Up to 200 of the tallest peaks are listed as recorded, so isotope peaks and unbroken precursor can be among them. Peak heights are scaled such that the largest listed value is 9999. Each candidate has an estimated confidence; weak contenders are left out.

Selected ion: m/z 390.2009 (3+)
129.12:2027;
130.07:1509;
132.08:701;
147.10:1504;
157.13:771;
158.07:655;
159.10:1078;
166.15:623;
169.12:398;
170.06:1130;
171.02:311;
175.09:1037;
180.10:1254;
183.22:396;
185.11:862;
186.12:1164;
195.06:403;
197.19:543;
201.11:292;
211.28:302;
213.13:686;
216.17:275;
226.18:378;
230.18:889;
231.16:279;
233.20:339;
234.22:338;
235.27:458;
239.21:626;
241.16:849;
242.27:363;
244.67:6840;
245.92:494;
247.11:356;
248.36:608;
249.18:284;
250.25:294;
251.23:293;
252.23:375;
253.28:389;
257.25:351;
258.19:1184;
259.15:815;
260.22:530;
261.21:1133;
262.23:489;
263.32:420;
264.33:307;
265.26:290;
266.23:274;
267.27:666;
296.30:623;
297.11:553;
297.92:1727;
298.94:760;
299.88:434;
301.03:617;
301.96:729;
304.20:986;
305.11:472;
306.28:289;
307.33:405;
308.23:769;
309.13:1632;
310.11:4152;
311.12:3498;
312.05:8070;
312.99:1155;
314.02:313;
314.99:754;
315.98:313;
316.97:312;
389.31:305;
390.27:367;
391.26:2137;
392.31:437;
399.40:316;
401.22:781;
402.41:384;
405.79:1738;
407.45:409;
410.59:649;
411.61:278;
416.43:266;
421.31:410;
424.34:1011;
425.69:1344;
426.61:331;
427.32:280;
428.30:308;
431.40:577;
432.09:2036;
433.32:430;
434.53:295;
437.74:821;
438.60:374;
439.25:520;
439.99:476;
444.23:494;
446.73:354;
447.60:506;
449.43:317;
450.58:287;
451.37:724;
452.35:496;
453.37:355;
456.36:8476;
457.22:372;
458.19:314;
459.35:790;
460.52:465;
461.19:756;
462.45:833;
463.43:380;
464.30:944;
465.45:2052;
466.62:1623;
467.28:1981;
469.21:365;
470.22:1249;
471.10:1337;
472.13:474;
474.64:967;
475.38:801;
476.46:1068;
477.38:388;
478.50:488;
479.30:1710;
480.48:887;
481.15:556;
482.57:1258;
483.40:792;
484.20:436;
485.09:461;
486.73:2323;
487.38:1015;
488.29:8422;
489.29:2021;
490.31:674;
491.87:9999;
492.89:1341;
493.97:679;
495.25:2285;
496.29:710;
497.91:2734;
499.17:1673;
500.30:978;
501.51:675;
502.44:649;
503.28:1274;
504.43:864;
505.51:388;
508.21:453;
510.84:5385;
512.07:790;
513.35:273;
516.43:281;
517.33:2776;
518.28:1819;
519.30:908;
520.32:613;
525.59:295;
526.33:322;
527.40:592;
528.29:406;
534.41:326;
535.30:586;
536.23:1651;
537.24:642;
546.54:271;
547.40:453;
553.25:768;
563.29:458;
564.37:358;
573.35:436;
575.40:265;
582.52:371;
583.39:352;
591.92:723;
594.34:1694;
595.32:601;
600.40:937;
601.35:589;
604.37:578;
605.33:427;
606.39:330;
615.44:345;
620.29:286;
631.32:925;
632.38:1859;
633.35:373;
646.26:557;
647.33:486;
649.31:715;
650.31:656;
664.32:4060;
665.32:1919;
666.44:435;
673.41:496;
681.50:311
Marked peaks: 175.09 is y1 +R, 304.20 is y2 +E, 488.29 is y4 +PS, 244.67 is y4++, 405.79 is y7++ +HGK, 456.36 is y8++ +T, 491.87 is y9++ +A, 258.19 is b2 +WA, 497.91 is b9++, 230.18 is a2, 159.10 is immonium W, 489.29 is y4 M+1
Shortlist:
  WATHGKPSER, probability 99%
Mods: none
Chemical formula: C51H77N17O15
Monoisotopic mass: 1167.5785 Da
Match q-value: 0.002
From protein: Glutamine--fructose-6-phosphate aminotransferase [isomerizing] (glmS, A0A1Z3N4T2)
Position in protein: 74-83
Organism: Bdellovibrio bacteriovorus

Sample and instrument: The sample: organism: Bdellovibrio bacteriovorus; material: cells; extract: sucrose gradient top fraction (soluble cytosolic proteins); method: LTQ Orbitrap Velos, CID, 120 min stepped gradient. The protease here was trypsin. The data were collected using CID fragmentation. Fragment tolerance: 0.5 m/z.